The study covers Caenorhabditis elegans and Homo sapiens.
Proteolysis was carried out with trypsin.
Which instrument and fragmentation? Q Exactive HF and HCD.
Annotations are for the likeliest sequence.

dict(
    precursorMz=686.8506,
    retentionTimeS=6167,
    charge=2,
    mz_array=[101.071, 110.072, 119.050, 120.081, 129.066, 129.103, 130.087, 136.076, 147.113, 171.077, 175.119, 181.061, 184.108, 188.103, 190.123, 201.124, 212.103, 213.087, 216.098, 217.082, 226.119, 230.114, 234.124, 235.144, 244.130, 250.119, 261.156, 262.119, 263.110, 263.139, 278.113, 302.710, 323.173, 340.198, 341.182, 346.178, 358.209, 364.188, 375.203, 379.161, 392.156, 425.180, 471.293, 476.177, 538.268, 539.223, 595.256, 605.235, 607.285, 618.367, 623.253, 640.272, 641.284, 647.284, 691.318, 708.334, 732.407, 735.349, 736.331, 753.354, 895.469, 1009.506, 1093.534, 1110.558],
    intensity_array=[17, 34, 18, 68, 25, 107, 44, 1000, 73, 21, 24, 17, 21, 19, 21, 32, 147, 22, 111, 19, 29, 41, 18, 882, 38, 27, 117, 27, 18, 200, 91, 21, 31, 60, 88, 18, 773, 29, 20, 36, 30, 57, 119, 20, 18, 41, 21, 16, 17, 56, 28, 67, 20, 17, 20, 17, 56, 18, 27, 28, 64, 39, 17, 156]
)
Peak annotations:
| m/z | ion |
|---|---|
| 147.113 | y(1) |
| 261.156 | y(2) |
| 358.209 | y(3) |
| 471.293 | y(4) |
| 618.367 | y(5) |
| 732.407 | y(6) |
| 895.469 | y(7) |
| 1009.506 | y(8) |
| 1110.558 | y(9) |
| 263.139 | b(2) |
| 364.188 | b(3) |
| 129.103 | y(1)-H2O |
| 130.087 | y(1)-NH3 |
| 244.130 | y(2)-NH3 |
| 340.198 | y(3)-H2O |
| 341.182 | y(3)-NH3 |
| 1093.534 | y(9)-NH3 |
| 346.178 | b(3)-H2O |
| 235.144 | a(2) |
| 184.108 | int. PN-CO |
| 188.103 | int. TN-CO |
| 201.124 | int. VT |
| 212.103 | int. PN |
| 216.098 | int. TN |
| 234.124 | int. NF-CO |
| 250.119 | int. NY-CO |
| 262.119 | int. NF |
| 278.113 | int. NY |
| 375.203 | int. NFL |
| 379.161 | int. TNY |
| 392.156 | int. NYN |
| 425.180 | int. YNF |
| 538.268 | int. YNFL |
| 539.223 | int. NYNF |
| 120.081 | immonium F |
| 136.076 | immonium Y |
Rank 1: YVTNYNFLPNK 99%
Calculated mass: 1371.6823 Da
Matched intensity: 87%
Cleavages seen: 9 of 10
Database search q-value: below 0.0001
Protein: Intestinal acid phosphatase (pho-1, Q19076)
Position in protein: 84-94
Measured neutral mass: 1371.687 Da
Order not shown by the fragments: Y1-V2